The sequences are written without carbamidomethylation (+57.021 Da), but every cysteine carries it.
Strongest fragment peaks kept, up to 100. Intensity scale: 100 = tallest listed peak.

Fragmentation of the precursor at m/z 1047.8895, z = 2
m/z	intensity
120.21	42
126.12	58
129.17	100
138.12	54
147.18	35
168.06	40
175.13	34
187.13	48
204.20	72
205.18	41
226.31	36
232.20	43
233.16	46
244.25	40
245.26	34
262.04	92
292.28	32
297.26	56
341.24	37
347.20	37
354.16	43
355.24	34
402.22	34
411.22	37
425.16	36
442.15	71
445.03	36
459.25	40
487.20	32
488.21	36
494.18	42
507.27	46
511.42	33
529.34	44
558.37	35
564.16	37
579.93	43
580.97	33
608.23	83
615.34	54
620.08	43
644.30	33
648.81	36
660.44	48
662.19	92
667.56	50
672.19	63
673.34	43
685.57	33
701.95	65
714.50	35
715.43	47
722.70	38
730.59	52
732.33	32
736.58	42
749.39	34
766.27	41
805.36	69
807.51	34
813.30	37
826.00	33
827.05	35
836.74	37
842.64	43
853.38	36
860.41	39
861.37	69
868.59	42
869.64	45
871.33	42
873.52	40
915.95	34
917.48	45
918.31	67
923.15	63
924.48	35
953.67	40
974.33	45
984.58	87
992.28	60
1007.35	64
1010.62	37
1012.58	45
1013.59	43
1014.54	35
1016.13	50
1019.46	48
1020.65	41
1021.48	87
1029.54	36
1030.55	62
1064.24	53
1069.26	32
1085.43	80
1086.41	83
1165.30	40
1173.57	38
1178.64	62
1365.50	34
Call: EDKSSDSSSSPAGGMGGM[+15.9949]GGM[+15.9949]M
Assignment confidence: 0.50
Alternatives: EDKSSDSSSSPAGGMGGM[+15.9949]GGMM[+15.9949] (confidence 0.40)
These differ only in where the modification sits.
Protein: Chaperonin GroEL (groEL, P25750)
Residues: 527-548
Peak assignments for the leading candidate: y2 = 297.26, y3 = 354.16, y4 = 411.22, y5 = 558.37, y6 = 615.34, b6 = 662.19, y7 = 672.19, b7 = 749.39, y9 = 860.41, y10 = 917.48, b10 = 1010.62, y12 = 1085.43, b12 = 1178.64

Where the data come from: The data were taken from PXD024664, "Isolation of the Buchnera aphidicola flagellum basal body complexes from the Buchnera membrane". Material from Buchnera aphidicola str. APS (Acyrthosiphon pisum) was analysed. Protein digestion was performed with trypsin. The mass spectrometer used for acquisition was Orbitrap Fusion. Low-resolution MS/MS; allow 0.5 m/z on fragment masses.